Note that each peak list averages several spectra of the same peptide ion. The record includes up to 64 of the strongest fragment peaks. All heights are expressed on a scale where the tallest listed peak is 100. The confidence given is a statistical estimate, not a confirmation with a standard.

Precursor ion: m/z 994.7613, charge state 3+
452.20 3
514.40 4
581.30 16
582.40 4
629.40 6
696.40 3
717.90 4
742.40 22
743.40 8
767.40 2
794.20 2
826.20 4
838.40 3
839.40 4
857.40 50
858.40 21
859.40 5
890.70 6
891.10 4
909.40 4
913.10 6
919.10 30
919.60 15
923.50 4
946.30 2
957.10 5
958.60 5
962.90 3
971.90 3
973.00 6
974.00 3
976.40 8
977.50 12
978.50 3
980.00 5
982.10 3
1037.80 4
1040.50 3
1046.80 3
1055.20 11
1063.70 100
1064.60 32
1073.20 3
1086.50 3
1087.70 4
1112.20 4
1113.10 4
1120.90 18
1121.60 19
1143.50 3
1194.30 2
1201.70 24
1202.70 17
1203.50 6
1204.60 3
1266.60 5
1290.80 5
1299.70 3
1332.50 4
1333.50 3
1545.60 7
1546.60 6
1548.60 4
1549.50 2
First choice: LDRELDDYREESEEYMAAADEYNR
Match probability: 0.99
Taxon: Rattus norvegicus
Fragment matches:
y3 452.20
b4 514.40
y4 581.30
y4 13C 582.40
y5 696.40
b11++ 717.90
b6 742.40
b6 13C 743.40
y6 767.40
y7 838.40
b7 857.40
b7 13C 858.40
y8 909.40
y22+++ 919.10
b15++ 971.90
y16++ 982.10
y9 1040.50
y17++ 1063.70
b17++ 1073.20
y18++ 1120.90
b20++ 1201.70
y21++ 1299.70
y11 1332.50
y11 13C 1333.50
y13 1548.60
y13 13C 1549.50

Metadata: Organism of origin: Rattus norvegicus. These are CID spectra. Fragment tolerance: 0.5 m/z.